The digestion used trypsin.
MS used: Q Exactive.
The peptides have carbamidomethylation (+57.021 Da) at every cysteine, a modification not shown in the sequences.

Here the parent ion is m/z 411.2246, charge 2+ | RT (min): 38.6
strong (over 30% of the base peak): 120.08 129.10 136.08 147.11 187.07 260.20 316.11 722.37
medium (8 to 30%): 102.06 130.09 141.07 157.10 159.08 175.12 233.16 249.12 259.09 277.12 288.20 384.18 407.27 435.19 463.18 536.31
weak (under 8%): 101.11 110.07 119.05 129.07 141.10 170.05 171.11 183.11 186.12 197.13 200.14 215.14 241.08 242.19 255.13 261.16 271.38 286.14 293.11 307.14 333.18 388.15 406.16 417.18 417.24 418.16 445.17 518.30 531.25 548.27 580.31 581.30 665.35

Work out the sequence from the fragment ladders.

With a charge of 2+, the precursor at m/z 411.2246 amounts to 820.435 Da as a neutral molecule.

y series, C-terminal residue first, counted from water plus a proton (19.018):
y1 147.11: +128.09 = K
y2 260.20: +113.09 = L/I
y3 407.27: +147.07 = F
y4 536.31: +129.04 = E
y5 665.35: +129.04 = E
y6 722.37: +57.02 = G
Beyond the last y ion, up to the whole peptide (MH+): 99.07 = V

Series: b; read from: N-terminus; start: a proton (1.007):
b 157.10: +156.09 = maybe R, or G + V; order not shown
b 286.14: +129.04 = E

The peptide VGEEFLK is the match, with a theoretical mass of 820.433 Da. The mass differences alone cannot distinguish L from I.

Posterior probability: 99%
Annotation: 101.11 [imm K], 102.06 [imm E], 120.08 [imm F], 129.10 [a2], 130.09 [y1-17], 147.11 [y1], 157.10 [b2], 159.08 [GE-28 internal], 187.07 [GE internal], 233.16 [FL-28 internal], 241.08 [EE-18 internal], 242.19 [y2-18], 249.12 [EF-28 internal], 259.09 [EE internal], 260.20 [y2], 261.16 [FL internal], 277.12 [EF internal], 286.14 [b3], 316.11 [GEE internal], 333.18 [y5(2+)], 388.15 [EEF-18 internal], 406.16 [EEF internal], 407.27 [y3], 463.18 [GEEF internal], 518.30 [y4-18], 536.31 [y4], 665.35 [y5], 722.37 [y6]